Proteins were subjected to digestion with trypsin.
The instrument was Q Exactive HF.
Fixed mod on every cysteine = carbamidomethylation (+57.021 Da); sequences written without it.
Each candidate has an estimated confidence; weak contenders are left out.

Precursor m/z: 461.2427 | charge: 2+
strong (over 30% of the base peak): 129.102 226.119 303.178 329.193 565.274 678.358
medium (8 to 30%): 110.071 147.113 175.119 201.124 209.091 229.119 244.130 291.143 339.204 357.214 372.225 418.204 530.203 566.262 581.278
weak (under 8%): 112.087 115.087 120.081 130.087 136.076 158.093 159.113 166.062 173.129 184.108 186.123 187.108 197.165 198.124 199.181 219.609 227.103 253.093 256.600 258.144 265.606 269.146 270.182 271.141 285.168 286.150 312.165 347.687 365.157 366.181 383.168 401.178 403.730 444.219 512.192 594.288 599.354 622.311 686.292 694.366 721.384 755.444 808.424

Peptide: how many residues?
7 residues long.

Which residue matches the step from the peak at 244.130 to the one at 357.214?
The spacing comes out at 113.084. That corresponds to leucine or isoleucine (L/I), residue mass 113.084.

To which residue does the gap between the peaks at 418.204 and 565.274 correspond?
Gap: 147.070 | Match: phenylalanine (F) | Residue mass: 147.068

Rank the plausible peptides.
DKLFDQR [confident]

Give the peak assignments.
303.178 y2; 678.358 y5; 565.274 y4; 226.119 b2-H2O; 175.119 y1; 244.130 b2; 339.204 b3-H2O; 357.214 b3; 418.204 y3; 120.081 immonium F; 286.150 y2-NH3; 158.093 y1-NH3; 112.087 immonium R-NH3; 227.103 b2-NH3; 403.730 y6²⁺; 401.178 y3-NH3; 285.168 y2-H2O